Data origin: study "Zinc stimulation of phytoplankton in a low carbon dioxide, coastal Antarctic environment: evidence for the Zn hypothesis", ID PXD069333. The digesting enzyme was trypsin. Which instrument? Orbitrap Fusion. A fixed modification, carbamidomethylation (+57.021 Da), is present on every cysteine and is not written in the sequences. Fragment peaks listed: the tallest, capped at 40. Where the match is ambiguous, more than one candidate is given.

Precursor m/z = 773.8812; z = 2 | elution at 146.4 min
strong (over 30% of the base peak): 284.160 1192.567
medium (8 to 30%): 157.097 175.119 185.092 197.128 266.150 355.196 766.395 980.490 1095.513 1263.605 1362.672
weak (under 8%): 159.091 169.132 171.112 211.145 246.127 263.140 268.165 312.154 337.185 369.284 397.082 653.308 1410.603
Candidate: SPVAPDVDLEFMAR (0.99)
Modifications: none | Formula: C68H107N17O22S | Calculated mass: 1545.7497 Da | Precursor mass error: -1.2 ppm | Bond coverage: 8 of 13
Peak identities: 1192.567 -> y10 | 284.160 -> b3 | 355.196 -> b4 | 185.092 -> b2 | 266.150 -> b3-H2O | 1263.605 -> y11 | 157.097 -> a2 | 980.490 -> y8 | 175.119 -> y1 | 1095.513 -> y9 | 766.395 -> y6 | 197.128 -> internal PV | 1362.672 -> y12 | 169.132 -> internal PV-CO | 268.165 -> internal PVA | 653.308 -> y5 | 312.154 -> internal PDV | 337.185 -> b4-H2O | 171.112 -> internal VA